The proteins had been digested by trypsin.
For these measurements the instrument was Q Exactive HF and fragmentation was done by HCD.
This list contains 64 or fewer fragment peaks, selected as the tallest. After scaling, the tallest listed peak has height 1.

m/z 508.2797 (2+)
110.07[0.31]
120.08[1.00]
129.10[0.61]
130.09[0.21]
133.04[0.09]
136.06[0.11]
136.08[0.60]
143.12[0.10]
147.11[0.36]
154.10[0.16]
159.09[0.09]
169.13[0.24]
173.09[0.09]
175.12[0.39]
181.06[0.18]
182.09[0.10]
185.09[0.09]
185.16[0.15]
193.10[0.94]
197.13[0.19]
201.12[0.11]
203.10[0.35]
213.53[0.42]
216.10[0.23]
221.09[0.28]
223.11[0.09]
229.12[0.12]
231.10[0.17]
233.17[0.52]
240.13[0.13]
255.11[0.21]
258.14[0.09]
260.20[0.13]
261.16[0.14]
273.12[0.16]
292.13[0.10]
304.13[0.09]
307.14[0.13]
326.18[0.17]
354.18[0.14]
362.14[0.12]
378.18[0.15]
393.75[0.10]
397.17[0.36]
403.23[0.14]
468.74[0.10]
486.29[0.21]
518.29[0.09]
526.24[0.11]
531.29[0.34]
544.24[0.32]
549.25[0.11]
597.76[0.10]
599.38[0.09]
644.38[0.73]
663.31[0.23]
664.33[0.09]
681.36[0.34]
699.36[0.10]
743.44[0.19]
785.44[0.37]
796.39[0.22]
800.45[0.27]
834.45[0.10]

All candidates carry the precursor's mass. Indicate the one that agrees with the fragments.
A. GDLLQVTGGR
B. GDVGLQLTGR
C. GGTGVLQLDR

Answer: C, GGTGVLQLDR. How many b and y ions does each candidate match? 1 for A, 1 for B and 8 for C.

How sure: 99%
Assignments:
y5 644.38
y1 175.12
y4 531.29
y7 800.45
b3 216.10
b4-H2O 255.11
y6 743.44
b4 273.12
b5-H2O 354.18
y3 403.23